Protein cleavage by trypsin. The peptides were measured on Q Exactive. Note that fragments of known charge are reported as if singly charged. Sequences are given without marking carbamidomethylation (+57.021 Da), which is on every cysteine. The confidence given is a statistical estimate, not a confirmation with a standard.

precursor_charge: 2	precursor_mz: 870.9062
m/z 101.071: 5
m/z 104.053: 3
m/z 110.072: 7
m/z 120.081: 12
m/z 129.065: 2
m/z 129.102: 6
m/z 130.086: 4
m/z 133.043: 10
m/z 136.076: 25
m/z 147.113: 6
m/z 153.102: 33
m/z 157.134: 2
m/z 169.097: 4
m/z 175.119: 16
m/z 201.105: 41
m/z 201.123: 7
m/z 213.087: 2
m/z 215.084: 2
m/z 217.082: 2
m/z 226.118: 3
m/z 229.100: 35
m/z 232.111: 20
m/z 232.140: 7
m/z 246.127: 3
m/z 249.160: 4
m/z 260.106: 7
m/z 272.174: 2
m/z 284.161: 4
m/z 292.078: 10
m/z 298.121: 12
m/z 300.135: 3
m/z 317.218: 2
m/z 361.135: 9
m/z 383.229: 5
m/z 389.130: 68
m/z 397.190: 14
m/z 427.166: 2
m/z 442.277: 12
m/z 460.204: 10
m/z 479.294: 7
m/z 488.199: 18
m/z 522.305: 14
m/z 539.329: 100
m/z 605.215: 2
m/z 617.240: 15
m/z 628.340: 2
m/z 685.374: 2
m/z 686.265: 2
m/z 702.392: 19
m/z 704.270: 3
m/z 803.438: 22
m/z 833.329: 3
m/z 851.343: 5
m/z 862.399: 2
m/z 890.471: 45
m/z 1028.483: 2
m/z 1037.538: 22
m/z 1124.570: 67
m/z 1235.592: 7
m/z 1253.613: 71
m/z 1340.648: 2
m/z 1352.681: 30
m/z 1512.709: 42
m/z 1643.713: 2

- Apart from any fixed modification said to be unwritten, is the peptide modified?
  No, none to report.

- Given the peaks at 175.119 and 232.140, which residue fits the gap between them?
  Observed 57.021, residue mass 57.021, matched to glycine (G).

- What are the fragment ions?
  175.12 is y1 +R | 232.14 is y2 +G | 442.28 is y4 +PL | 539.33 is y5 +P | 702.39 is y6 +Y | 803.44 is y7 +T | 890.47 is y8 +S | 1037.54 is y9 +F | 1124.57 is y10 +S | 1253.61 is y11 +E | 1352.68 is y12 +V | 1512.71 is y13 +C | 229.10 is b2 +PM | 389.13 is b3 +C | 488.20 is b4 +V | 617.24 is b5 +E | 704.27 is b6 +S | 851.34 is b7 +F | 522.31 is y5-NH3 | 1235.59 is y11-H2O | 686.27 is b6-H2O | 833.33 is b7-H2O | 201.11 is a2 | 361.14 is a3 | 460.20 is a4 | 862.40 is p-NH3^2 | 217.08 is internal-ES | 232.11 is internal-CV-CO | 260.11 is internal-CV | 292.08 is internal-MC | 104.05 is imm M | 120.08 is imm F | 133.04 is imm C(cam) | 136.08 is imm Y

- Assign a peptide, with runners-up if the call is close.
  PMCVESFSTYPPLGR [firm]

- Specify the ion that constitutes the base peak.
  The m/z 539.329 peak is y5, meaning the last 5 residues (PPLGR), charge 1+.

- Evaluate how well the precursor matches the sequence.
  Computed m/z 870.9078, giving -1.9 ppm error.